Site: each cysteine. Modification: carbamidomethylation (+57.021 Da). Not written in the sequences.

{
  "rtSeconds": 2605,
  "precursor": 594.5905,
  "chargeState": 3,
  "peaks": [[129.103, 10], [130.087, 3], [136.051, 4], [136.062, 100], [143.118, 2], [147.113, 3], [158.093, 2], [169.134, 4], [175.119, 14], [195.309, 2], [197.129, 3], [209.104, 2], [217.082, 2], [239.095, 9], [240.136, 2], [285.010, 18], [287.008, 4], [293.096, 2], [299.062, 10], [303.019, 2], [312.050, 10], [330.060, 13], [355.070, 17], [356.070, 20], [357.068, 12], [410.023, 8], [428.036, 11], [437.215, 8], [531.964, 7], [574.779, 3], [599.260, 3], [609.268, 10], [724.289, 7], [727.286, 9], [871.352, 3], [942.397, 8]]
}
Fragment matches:
175.119	y1
437.215	y3
609.268	y5
724.289	y6
871.352	y7
942.397	y8
209.104	b2
727.286	b7
158.093	y1-NH3
Peptide call: AHQADM[+15.9949]GIAFDGDFDR
Confidence: confident, 99%
Mods: oxidation on M6 | Monoisotopic mass: 1780.7475 Da | Neutral mass: 1780.750 Da

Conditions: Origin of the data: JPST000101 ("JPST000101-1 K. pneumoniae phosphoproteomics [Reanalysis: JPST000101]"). The sample was sourced from Klebsiella pneumoniae. Protease for the digest: trypsin. Instrument | TripleTOF 5600.